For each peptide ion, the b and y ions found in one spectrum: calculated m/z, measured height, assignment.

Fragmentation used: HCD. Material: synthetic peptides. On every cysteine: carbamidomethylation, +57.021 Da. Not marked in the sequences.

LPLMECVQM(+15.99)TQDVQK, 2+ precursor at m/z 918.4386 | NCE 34
147.113 [17.3] = y1
211.144 [100.0] = b2
275.171 [19.3] = y2
324.228 [32.9] = b3
374.240 [16.7] = y3
455.269 [17.4] = b4
489.267 [17.6] = y4
584.311 [15.8] = b5
617.325 [12.5] = y5
718.373 [20.4] = y6
843.410 [2.5] = b7
865.408 [19.1] = y7
993.467 [14.4] = y8
1092.535 [11.7] = y9

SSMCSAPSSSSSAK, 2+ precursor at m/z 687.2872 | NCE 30
147.113 [1.0] = y1
175.071 [4.0] = b2
218.150 [1.0] = y2
305.182 [2.0] = y3
306.112 [4.0] = b3
375.685 [2.0] = y8^2
392.214 [3.0] = y4
466.142 [4.0] = b4
479.246 [3.0] = y5
534.735 [8.0] = y11^2
553.174 [1.0] = b5
566.278 [4.0] = y6
600.255 [5.0] = y12^2
624.212 [3.0] = b6
653.310 [4.0] = y7
750.363 [100.0] = y8
821.400 [26.0] = y9
908.432 [44.0] = y10
1068.463 [25.0] = y11
1199.503 [3.0] = y12

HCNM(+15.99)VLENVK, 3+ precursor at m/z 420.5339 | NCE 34
147.113 [100.0] = y1
246.181 [31.7] = y2
489.267 [36.0] = y4
602.351 [44.1] = y5

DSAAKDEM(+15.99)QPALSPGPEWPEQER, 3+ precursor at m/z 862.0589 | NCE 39
175.119 [50.0] = y1
203.066 [13.0] = b2
274.103 [10.0] = b3
345.140 [16.0] = b4
432.220 [16.0] = y3
535.749 [9.0] = y8^2
561.263 [8.0] = y4
588.262 [10.0] = b6
658.315 [100.0] = y5
717.305 [16.0] = b7
844.395 [55.0] = y6
864.340 [21.0] = b8
973.437 [11.0] = y7
992.399 [16.0] = b9
1070.490 [22.0] = y8
1127.512 [38.0] = y9
1224.564 [69.0] = y10
1311.596 [14.0] = y11
1424.680 [12.0] = y12

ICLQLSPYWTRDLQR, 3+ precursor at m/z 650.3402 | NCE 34
175.119 [13.0] = y1
274.122 [41.0] = b2
303.178 [1.0] = y2
387.206 [6.0] = b3
416.262 [15.0] = y3
487.762 [2.0] = y7^2
515.265 [3.0] = b4
531.289 [2.0] = y4
569.294 [1.0] = y8^2
617.820 [20.0] = y9^2
628.349 [1.0] = b5
661.336 [45.0] = y10^2
709.866 [1.0] = b11^2
717.878 [51.0] = y11^2
781.907 [60.0] = y12^2
838.449 [100.0] = y13^2
918.465 [31.0] = y14^2
1234.633 [1.0] = y9

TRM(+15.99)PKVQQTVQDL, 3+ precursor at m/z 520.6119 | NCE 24
132.102 [31.0] = y1
247.129 [56.0] = y2
258.156 [3.0] = b2
375.187 [7.0] = y3
405.191 [4.0] = b3
429.237 [2.0] = b7^2
493.266 [7.0] = b8^2
529.796 [1.0] = y9^2
543.790 [19.0] = b9^2
593.324 [56.0] = b10^2
630.339 [1.0] = b5
657.353 [62.0] = b11^2
714.867 [100.0] = b12^2
729.408 [2.0] = b6
857.466 [1.0] = b7

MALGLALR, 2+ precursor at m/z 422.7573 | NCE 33
175.119 [17.0] = y1
203.085 [43.0] = b2
288.203 [4.0] = y2
316.169 [4.0] = b3
359.240 [15.0] = y3
373.190 [1.0] = b4
472.324 [13.0] = y4
529.346 [100.0] = y5
642.430 [93.0] = y6
713.467 [61.0] = y7

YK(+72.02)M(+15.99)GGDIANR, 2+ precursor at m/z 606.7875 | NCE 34
175.119 [10.4] = y1
289.162 [6.1] = y2
323.169 [0.1] = y6^2
360.199 [14.5] = y3
364.187 [50.1] = b2
425.198 [1.2] = y8^2
427.192 [0.2] = b7^2
473.283 [33.6] = y4
511.222 [5.8] = b3
525.256 [17.7] = y9^2
568.244 [0.4] = b4
588.310 [6.4] = y5
625.265 [0.4] = b5
645.331 [12.0] = y6
702.353 [100.0] = y7
740.292 [1.4] = b6
849.388 [84.1] = y8
853.376 [0.4] = b7
924.413 [0.2] = b8
1049.504 [5.2] = y9

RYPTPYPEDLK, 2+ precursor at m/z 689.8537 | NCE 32
147.113 [43.0] = y1
260.197 [59.0] = y2
308.166 [3.0] = b5^2
320.172 [8.0] = b2
375.224 [16.0] = y3
504.266 [2.0] = y4
518.272 [20.0] = b4
560.259 [3.0] = b9^2
601.319 [31.0] = y5
764.383 [1.0] = y6
778.388 [65.0] = b6
861.435 [9.0] = y7
1004.484 [12.0] = b8
1059.536 [4.0] = y9
1119.510 [100.0] = b9
1222.599 [3.0] = y10
1232.595 [12.0] = b10